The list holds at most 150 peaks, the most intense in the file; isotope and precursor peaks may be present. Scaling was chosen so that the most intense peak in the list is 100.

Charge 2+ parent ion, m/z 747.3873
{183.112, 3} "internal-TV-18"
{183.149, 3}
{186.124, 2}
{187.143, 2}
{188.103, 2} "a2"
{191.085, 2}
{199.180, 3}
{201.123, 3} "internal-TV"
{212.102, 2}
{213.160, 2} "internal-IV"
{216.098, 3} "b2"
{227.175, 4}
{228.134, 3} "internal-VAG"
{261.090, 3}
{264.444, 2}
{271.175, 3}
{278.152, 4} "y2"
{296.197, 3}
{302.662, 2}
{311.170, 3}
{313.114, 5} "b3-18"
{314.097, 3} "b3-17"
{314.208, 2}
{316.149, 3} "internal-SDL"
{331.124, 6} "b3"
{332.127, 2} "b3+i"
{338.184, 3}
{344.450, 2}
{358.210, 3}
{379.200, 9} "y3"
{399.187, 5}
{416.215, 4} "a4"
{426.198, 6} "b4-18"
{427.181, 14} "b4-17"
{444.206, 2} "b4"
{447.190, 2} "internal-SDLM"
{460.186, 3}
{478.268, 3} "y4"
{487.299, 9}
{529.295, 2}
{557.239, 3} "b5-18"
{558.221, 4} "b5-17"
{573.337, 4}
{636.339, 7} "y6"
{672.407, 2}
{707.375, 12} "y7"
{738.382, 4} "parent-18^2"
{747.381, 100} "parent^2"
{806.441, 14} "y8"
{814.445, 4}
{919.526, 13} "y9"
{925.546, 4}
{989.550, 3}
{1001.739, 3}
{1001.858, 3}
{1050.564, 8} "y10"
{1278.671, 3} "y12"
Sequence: QSDLMIVAGTVTMK
Chance of being right: 0.99
Modifications: none; Molecular formula: C63H112N16O21S2; Theoretical neutral mass: 1492.7629 Da; Cleavages seen: 10 of 13; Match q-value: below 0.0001; Protein match: NADH-quinone oxidoreductase subunit B (nuoB, Q8KEC2); Residues: 67-80; Neutral mass: 1492.760 Da; Order not shown by the fragments: Q1-S2, G9-T10, M13-K14

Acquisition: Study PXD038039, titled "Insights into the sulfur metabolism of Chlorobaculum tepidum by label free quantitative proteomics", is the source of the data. Sample from Chlorobaculum tepidum TLS. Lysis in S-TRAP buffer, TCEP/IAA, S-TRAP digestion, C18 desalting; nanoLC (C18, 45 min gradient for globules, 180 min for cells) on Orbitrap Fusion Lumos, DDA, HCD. The enzyme used for digestion was trypsin. Ions fragmented via HCD.